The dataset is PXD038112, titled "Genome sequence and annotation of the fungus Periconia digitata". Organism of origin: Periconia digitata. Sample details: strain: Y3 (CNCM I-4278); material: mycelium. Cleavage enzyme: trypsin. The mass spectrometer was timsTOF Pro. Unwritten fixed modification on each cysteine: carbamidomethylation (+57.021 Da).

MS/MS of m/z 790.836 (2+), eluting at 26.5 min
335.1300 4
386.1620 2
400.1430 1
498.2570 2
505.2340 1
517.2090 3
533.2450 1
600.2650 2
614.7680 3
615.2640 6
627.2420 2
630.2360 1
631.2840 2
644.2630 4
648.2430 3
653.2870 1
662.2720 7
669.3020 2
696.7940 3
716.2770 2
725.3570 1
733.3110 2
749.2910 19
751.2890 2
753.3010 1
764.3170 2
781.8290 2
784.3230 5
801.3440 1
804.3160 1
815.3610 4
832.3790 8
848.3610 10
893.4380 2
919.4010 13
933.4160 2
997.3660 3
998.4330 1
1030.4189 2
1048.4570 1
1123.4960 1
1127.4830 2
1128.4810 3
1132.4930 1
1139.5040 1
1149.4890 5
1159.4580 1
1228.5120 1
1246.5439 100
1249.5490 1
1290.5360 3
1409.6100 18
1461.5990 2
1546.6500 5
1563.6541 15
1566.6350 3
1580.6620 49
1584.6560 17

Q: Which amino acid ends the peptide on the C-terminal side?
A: Threonine (T)

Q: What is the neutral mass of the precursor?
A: A neutral mass of 1579.657 Da follows from (m/z − 1.00728) × 2.

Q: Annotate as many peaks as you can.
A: 386.1620 -> y3 | 517.2090 -> y4 | 648.2430 -> y5 | 749.2910 -> y6 | 848.3610 -> y7 | 919.4010 -> y8 | 1048.4570 -> y9 | 1149.4890 -> y10 | 1246.5439 -> y11 | 1409.6100 -> y12 | 335.1300 -> b3 | 533.2450 -> b5 | 662.2720 -> b6 | 733.3110 -> b7 | 832.3790 -> b8 | 933.4160 -> b9 | 1461.5990 -> b13 | 630.2360 -> y5-H2O | 1030.4189 -> y9-H2O | 1228.5120 -> y11-H2O | 614.7680 -> y11-H2O++ | 644.2630 -> b6-H2O | 716.2770 -> b7-NH3 | 815.3610 -> b8-NH3 | 505.2340 -> a5 | 781.8290 -> p-H2O++ | 1580.6620 -> p | 400.1430 -> MMH internal | 498.2570 -> PTEAV internal

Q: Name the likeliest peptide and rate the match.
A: GNYPTEAVTMMHET - confident, 99%

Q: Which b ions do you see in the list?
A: b3, b5, b6, b7, b8, b9 and b13.

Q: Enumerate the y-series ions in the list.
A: y3, y4, y5, y6, y7, y8, y9, y10, y11 and y12.